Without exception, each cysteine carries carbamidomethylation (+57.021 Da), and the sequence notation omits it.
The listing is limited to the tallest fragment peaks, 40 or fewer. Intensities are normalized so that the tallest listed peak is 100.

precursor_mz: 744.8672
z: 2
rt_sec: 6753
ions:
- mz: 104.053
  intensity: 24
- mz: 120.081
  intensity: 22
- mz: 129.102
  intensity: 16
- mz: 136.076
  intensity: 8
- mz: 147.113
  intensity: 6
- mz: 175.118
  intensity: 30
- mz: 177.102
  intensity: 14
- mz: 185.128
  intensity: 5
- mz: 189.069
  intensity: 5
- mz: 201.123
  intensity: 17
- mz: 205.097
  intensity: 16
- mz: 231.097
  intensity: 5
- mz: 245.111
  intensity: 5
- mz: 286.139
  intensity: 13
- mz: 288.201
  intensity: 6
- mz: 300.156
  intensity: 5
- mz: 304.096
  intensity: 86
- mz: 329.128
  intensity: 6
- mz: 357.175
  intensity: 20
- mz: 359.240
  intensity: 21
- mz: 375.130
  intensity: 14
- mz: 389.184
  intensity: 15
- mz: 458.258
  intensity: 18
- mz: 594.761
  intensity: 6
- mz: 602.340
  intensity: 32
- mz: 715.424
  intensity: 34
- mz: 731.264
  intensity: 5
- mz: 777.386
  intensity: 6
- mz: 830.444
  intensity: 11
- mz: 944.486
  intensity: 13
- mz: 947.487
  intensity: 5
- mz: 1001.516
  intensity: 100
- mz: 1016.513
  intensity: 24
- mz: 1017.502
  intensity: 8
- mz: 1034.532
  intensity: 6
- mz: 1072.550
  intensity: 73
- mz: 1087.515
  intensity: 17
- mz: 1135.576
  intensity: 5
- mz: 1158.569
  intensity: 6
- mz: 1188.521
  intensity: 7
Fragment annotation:
ion	m/z
immonium M	104.05
y_1	175.12
LA internal	185.13
b_2	189.07
GDL internal	286.14
y_2	288.20
DLA internal	300.16
b_3	304.10
GDLA internal	357.18
y_3	359.24
y_5	602.34
y_6	715.42
y_7	830.44
y_8	944.49
y_9	1001.52
y_10	1072.55
ID: MGDLAGNDIGWAIR (almost certain)
Elemental formula: C64H101N19O20S | Calculated mass: 1487.7191 Da | Neutral mass: 1487.720 Da | Order not fixed by the main ion series: M1-G2, G10-W11

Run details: Digestion of the proteins employed trypsin. Acquired on Q Exactive HF with HCD.